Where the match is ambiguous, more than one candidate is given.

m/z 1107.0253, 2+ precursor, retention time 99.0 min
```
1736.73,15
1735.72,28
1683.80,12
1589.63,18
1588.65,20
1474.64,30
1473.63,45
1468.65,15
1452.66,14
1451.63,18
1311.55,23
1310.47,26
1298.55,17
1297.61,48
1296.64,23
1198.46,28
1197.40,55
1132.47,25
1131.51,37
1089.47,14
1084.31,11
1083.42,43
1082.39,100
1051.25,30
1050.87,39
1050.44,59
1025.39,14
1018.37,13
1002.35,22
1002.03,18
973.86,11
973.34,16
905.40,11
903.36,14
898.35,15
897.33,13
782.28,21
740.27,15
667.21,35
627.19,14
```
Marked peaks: 667.21 y5 | 740.27 b7 | 782.28 y6 | 897.33 y7 | 903.36 b8 | 973.34 y17++ | 1002.35 y18++ | 1025.39 y9 | 1050.44 y19++ | 1082.39 y10 | 1083.42 y10 isotope | 1131.51 b10 | 1132.47 b10 isotope | 1197.40 y11 | 1198.46 y11 isotope | 1310.47 y12 | 1311.55 y12 isotope | 1473.63 y13 | 1474.64 y13 isotope | 1588.65 y14 | 1589.63 y14 isotope | 1735.72 y15 | 1736.73 y15 isotope
Peptide candidates:
- LPGPIFDYIDGGADDEVTYR [99%]
Modifications: none; Chemical formula: C100H145N23O34; Theoretical neutral mass: 2212.0324 Da; Bonds covered: 13 of 19; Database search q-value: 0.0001; Measured neutral mass: 2212.036 Da; Residues whose order the peaks leave open: P4-I5, G12-A13, E16-R20

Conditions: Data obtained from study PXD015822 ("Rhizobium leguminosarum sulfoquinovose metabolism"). Sample origin: Rhizobium cf. leguminosarum. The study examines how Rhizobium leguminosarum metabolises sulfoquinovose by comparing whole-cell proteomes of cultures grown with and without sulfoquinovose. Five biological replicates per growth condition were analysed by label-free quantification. The digesting enzyme was trypsin. Spectra were recorded on LTQ Orbitrap Elite using CID fragmentation. Fragment m/z values are accurate only to about 0.5.